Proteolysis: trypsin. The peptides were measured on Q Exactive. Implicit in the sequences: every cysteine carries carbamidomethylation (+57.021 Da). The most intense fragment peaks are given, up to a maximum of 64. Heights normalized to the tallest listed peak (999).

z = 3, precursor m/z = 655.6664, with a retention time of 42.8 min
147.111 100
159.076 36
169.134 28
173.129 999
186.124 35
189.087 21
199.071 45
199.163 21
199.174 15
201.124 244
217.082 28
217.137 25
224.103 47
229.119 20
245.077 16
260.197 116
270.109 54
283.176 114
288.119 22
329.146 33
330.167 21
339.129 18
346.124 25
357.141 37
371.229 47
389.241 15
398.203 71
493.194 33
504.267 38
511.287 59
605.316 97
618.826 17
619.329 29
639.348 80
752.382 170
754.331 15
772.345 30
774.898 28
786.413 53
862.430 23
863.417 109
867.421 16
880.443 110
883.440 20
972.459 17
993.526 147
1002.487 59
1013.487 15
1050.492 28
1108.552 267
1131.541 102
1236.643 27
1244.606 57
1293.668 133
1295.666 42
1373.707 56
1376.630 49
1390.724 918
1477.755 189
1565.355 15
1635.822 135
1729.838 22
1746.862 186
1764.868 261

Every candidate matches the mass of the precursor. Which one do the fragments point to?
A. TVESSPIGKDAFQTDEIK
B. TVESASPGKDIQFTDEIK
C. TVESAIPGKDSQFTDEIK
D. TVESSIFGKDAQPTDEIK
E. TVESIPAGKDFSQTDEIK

The answer is B.

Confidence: secure, 99%
Peak assignments: 147.111 = y1; 159.076 = int. SA; 173.129 = a2; 186.124 = int. GK; 189.087 = int. ES-CO; 199.071 = int. ES-H2O; 201.124 = b2; 217.082 = int. ES; 229.119 = int. VE; 245.077 = int. DE; 260.197 = y2; 270.109 = int. ESA-H2O; 283.176 = int. PGK; 288.119 = int. ESA; 330.167 = b3; 346.124 = int. TDE; 371.229 = y3-H2O; 389.241 = y3; 398.203 = int. PGKD; 493.194 = int. FTDE; 504.267 = y4; 511.287 = int. PGKDI; 605.316 = y5; 618.826 = y10++; 639.348 = int. PGKDIQ; 752.382 = y6; 774.898 = y14++; 862.430 = y7-H2O; 863.417 = y7-NH3; 880.443 = y7; 972.459 = b10; 993.526 = y8; 1108.552 = y9; 1236.643 = y10; 1293.668 = y11; 1373.707 = y12-NH3; 1390.724 = y12; 1477.755 = y13; 1635.822 = y15; 1746.862 = y16-H2O; 1764.868 = y16